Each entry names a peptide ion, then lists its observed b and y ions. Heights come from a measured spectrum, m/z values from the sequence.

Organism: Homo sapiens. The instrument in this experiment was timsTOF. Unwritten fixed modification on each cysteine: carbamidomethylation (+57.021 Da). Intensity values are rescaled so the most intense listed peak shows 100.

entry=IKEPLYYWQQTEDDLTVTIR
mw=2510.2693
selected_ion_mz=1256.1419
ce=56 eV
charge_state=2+
peak	m/z	intensidad	asignación
1	389.251	65	y3
2	488.319	41	y4
3	744.429	22	b6
4	817.478	50	y7
5	907.492	50	b7
6	1162.595	100	y10
END

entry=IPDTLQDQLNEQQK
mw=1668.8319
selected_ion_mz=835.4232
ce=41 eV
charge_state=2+
peak	m/z	intensidad	asignación
1	326.171	80	b3
2	403.230	56	y3
3	427.219	62	b4
4	532.273	66	y4
5	540.303	55	b5
6	646.315	100	y5
7	668.361	84	b6
8	759.400	41	y6
9	783.388	66	b7
10	887.458	45	y7
11	911.447	25	b8
12	1002.485	27	y8
13	1024.531	35	b9
14	1130.544	42	y9
END

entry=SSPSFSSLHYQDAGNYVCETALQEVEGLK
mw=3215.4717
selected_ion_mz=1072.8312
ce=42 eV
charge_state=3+
peak	m/z	intensidad	asignación
1	317.218	52	y3
2	359.156	33	b4
3	446.261	15	y4
4	506.225	38	b5
5	545.329	61	y5
6	547.251	31	b10++
7	593.257	56	b6
8	674.372	69	y6
9	688.840	76	y12++
10	738.374	88	y13++
11	789.845	23	b15++
12	802.430	50	y7
13	871.376	100	b16++
14	876.927	29	y15++
15	915.515	27	y8
16	920.910	28	b17++
17	930.432	23	b9
18	986.552	30	y9
19	1000.926	30	b18++
20	1065.447	33	b19++
21	1087.599	25	y10
22	1115.971	43	b20++
23	1151.490	30	b21++
24	1212.560	20	y21++
25	1216.642	24	y11
26	1221.553	15	b11
27	1336.582	34	b12
28	1376.673	21	y12
29	1386.116	37	b25++
30	1450.638	43	b26++
31	1521.711	42	y27++
END

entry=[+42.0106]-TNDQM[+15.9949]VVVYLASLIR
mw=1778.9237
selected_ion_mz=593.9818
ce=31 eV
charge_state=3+
peak	m/z	intensidad	asignación
1	175.119	91	y1
2	401.287	35	y3
3	418.255	62	y7++
4	488.319	33	y4
5	559.356	100	y5
6	672.440	55	y6
7	835.504	52	y7
8	934.572	17	y8
END

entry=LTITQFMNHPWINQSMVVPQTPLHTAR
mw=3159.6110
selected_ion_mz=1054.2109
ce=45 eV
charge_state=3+
peak	m/z	intensidad	asignación
1	347.204	35	y3
2	510.783	60	y9++
3	557.329	39	b5
4	560.317	41	y10++
5	694.399	35	y6
6	704.398	46	b6
7	782.917	30	y14++
8	795.447	53	y7
9	862.932	39	b14++
10	906.448	78	b15++
11	923.506	23	y8
12	949.481	32	b8
13	971.969	75	b16++
14	1020.559	70	y9
15	1021.503	100	b17++
16	1071.037	44	b18++
17	1086.540	25	b9
18	1119.627	40	y10
19	1234.117	31	b21++
END

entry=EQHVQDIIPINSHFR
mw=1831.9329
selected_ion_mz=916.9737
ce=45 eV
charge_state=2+
peak	m/z	intensidad	asignación
1	258.108	75	b2
2	395.167	16	b3
3	459.246	41	y3
4	494.236	100	b4
5	622.294	62	b5
6	660.321	36	y5
7	737.321	27	b6
8	773.405	18	y6
9	850.405	54	b7
10	870.458	70	y7
11	963.489	18	b8
12	983.542	46	y8
13	1096.626	34	y9
14	1211.653	45	y10
END

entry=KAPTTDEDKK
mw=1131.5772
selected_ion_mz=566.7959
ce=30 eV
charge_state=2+
peak	m/z	intensidad	asignación
1	275.208	59	y2
2	519.277	62	y4
3	614.314	25	b6
4	735.352	40	y6
5	743.357	28	b7
6	836.400	56	y7
7	858.384	64	b8
8	933.452	89	y8
9	986.479	33	b9
10	1004.490	100	y9
END

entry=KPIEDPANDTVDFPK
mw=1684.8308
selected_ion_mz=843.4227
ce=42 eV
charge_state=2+
peak	m/z	intensidad	asignación
1	391.234	78	y3
2	506.261	52	y4
3	583.309	100	b5
4	935.447	27	y8
5	980.468	46	b9
6	1081.516	41	b10
7	1103.537	45	y10
8	1180.584	18	b11
9	1295.611	15	b12
END

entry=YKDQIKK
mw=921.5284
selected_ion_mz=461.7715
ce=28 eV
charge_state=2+
peak	m/z	intensidad	asignación
1	275.208	52	y2
2	388.292	55	y3
3	516.350	41	y4
4	535.251	23	b4
5	631.377	100	y5
6	648.335	35	b5
7	759.472	74	y6
END

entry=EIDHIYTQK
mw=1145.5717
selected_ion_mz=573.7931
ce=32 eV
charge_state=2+
peak	m/z	intensidad	asignación
1	376.219	80	y3
2	495.220	81	b4
3	539.282	61	y4
4	608.304	13	b5
5	652.366	79	y5
6	771.367	40	b6
7	789.425	31	y6
8	872.415	41	b7
9	904.452	100	y7
END

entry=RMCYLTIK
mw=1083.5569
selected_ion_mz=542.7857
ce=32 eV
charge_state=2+
peak	m/z	intensidad	asignación
1	260.197	79	y2
2	288.149	71	b2
3	361.245	87	y3
4	448.180	55	b3
5	474.329	80	y4
6	611.243	59	b4
7	724.327	51	b5
8	797.423	25	y6
9	825.375	68	b6
10	938.459	100	b7
END

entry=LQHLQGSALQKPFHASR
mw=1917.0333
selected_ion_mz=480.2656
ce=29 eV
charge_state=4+
peak	m/z	intensidad	asignación
1	309.161	46	y5++
2	333.188	33	y3
3	357.688	62	y6++
4	379.209	86	b3
5	470.247	31	y4
6	485.764	56	y8++
7	492.293	32	b4
8	542.307	67	y9++
9	577.825	46	y10++
10	617.315	67	y5
11	620.352	25	b5
12	621.341	39	y11++
13	714.368	100	y6
14	764.405	19	b7
15	835.442	27	b8
16	842.463	28	y7
17	948.526	21	b9
18	970.522	16	y8
END